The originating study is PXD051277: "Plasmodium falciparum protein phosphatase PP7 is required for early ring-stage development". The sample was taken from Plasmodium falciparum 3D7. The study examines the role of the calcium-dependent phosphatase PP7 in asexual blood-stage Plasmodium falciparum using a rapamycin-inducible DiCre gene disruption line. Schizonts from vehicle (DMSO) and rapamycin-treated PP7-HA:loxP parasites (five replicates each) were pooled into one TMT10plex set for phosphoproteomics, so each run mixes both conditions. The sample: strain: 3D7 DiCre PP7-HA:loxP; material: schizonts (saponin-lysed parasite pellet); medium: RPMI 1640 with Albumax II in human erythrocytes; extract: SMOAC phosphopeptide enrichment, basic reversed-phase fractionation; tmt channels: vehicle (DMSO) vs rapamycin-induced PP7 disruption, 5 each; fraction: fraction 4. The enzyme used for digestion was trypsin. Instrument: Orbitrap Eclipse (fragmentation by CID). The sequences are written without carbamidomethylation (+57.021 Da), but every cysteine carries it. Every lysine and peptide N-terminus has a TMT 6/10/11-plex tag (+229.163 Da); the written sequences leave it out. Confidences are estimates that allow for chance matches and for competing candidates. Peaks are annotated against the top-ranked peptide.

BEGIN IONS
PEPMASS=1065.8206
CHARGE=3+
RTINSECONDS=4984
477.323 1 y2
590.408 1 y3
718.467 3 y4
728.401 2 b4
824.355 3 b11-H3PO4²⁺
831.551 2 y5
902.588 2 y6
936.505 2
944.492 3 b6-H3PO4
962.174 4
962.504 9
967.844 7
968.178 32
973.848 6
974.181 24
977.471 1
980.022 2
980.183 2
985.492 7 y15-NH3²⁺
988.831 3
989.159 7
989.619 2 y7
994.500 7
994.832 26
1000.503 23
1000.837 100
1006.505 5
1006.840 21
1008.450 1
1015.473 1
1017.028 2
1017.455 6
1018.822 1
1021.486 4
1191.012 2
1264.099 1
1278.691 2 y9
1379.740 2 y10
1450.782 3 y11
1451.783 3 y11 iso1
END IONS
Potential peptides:
1. NNNRS[+79.9663]FS[+79.9663]NRS[+79.9663]VATCESAIQLTK	0.55
2. another sequence or form	0.45
Measured neutral mass: 3194.440 Da